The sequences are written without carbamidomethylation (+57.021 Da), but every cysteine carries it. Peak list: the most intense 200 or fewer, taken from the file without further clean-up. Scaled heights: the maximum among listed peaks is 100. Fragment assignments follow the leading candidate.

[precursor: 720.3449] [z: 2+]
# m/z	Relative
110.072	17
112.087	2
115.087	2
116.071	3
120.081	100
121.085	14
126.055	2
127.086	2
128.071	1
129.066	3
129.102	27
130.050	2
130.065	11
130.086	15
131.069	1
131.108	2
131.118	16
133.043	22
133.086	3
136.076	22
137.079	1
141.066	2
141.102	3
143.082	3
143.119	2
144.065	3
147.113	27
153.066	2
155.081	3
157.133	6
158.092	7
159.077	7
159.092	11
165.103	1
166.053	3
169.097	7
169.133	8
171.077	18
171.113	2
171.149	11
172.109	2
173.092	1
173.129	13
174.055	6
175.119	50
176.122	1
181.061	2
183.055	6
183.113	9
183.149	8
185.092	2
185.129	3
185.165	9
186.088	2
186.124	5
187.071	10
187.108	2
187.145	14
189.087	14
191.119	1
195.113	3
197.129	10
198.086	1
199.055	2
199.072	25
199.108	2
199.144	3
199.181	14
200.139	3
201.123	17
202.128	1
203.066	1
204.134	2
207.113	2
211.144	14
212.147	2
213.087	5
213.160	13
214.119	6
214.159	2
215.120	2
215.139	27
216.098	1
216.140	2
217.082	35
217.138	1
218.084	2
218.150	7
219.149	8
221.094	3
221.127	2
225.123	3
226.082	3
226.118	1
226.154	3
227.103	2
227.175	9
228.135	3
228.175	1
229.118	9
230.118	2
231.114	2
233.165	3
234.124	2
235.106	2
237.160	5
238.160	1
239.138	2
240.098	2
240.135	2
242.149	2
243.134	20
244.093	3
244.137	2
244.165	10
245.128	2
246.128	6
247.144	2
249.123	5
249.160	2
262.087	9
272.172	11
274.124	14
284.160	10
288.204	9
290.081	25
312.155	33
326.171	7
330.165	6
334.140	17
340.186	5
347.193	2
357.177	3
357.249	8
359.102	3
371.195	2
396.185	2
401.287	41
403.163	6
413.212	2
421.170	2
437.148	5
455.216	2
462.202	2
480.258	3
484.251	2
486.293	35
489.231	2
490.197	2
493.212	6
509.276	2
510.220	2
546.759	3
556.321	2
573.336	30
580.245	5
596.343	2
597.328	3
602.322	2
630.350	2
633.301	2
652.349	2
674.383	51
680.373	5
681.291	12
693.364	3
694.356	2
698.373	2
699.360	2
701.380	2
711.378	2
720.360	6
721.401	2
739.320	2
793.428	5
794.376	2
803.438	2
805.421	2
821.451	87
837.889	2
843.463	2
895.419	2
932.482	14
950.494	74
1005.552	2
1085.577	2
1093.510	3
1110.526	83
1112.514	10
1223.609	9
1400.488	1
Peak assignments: 175.119 y(1) +R, 288.204 y(2) +L, 401.287 y(3) +I, 573.336 y(5) +GD, 674.383 y(6) +T, 821.451 y(7) +F, 950.494 y(8) +E, 1110.526 y(9) +C, 1223.609 y(10) +L, 217.082 b(2) +N(deam)T, 330.165 b(3) +L, 490.197 b(4) +C, 158.092 y(1)-NH3, 803.438 y(7)-H2O, 932.482 y(8)-H2O, 546.759 y(9)-H2O²⁺, 199.072 b(2)-H2O, 312.155 b(3)-H2O, 189.087 a(2), 462.202 a(4), 141.066 int. TG-H2O, 159.077 int. TG, 187.145 int. TL-CO, 197.129 int. TL-H2O, 199.181 int. IL-CO, 201.123 int. DI-CO, 215.139 int. TL, 221.127 int. FT-CO, 227.175 int. IL, 229.118 int. DI, 231.114 int. FT-H2O, 246.128 int. LC-CO, 249.123 int. FT, 262.087 int. CE-CO, 274.124 int. LC, 290.081 int. CE, 403.163 int. LCE, 421.170 int. FTGD, 437.148 int. CEF, 112.087 immonium R-NH3, 120.081 immonium F, 133.043 immonium C(cam), 121.085 immonium F M+1, 176.122 y(1) M+1, 202.128 int. DI-CO M+1, 216.140 int. TL M+1, 218.084 b(2) M+1
Potential peptides:
1. N(deam)TLCEFTGDILR, 98%
Mods: deamidation on N1
Monoisotopic mass: 1438.6762 Da
Matched intensity: 57%
Bond coverage: 9 of 11
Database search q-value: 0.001

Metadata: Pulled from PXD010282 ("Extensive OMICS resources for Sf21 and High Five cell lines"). Species listed for the study: Spodoptera frugiperda and Trichoplusia ni. For digestion, trypsin was used. Fragment m/z values are singly charged equivalents where a charge could be assigned, and as recorded otherwise.